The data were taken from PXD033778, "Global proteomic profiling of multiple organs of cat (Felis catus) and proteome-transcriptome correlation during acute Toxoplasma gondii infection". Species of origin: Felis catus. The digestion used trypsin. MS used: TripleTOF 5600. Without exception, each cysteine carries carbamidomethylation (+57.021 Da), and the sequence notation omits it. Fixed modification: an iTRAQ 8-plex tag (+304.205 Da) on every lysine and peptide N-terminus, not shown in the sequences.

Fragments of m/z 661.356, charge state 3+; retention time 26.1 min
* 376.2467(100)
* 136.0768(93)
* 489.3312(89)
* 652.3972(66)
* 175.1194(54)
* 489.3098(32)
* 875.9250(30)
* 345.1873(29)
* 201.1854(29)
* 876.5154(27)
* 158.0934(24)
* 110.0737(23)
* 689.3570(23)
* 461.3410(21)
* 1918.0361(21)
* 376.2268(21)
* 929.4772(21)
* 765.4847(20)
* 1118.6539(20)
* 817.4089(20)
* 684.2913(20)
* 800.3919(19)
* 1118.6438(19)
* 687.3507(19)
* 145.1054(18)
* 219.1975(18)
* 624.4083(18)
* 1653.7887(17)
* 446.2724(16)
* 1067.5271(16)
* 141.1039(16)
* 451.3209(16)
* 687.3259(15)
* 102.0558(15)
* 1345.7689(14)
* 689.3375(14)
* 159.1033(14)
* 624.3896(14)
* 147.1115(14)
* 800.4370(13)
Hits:
  RTVQSLEINLDSM[Oxidation]R	90%
Calculated monoisotopic mass: 1981.0569 Da; Explained intensity: 17%; Bonds covered: 4 of 13; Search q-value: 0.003; Measured neutral mass: 1981.046 Da; Order taken from the database: R1-S5, L6-E7, I8-N9, L10-M13
Fragment annotation:
* 376.2467(100) [n/a]
* 136.0768(93) [n/a]
* 489.3312(89) [n/a]
* 652.3972(66) [n/a]
* 175.1194(54) [y1]
* 489.3098(32) [n/a]
* 875.9250(30) [n/a]
* 345.1873(29) [y3-CH4SO]
* 201.1854(29) [n/a]
* 876.5154(27) [b5]
* 158.0934(24) [y1-NH3]
* 110.0737(23) [n/a]
* 689.3570(23) [n/a]
* 461.3410(21) [n/a]
* 1918.0361(21) [n/a]
* 376.2268(21) [n/a]
* 929.4772(21) [n/a]
* 765.4847(20) [n/a]
* 1118.6539(20) [n/a]
* 817.4089(20) [n/a]
* 684.2913(20) [n/a]
* 800.3919(19) [n/a]
* 1118.6438(19) [b7]
* 687.3507(19) [n/a]
* 145.1054(18) [n/a]
* 219.1975(18) [n/a]
* 624.4083(18) [n/a]
* 1653.7887(17) [n/a]
* 446.2724(16) [n/a]
* 1067.5271(16) [n/a]
* 141.1039(16) [n/a]
* 451.3209(16) [n/a]
* 687.3259(15) [n/a]
* 102.0558(15) [Imm-E]
* 1345.7689(14) [b9]
* 689.3375(14) [n/a]
* 159.1033(14) [n/a]
* 624.3896(14) [n/a]
* 147.1115(14) [n/a]
* 800.4370(13) [n/a]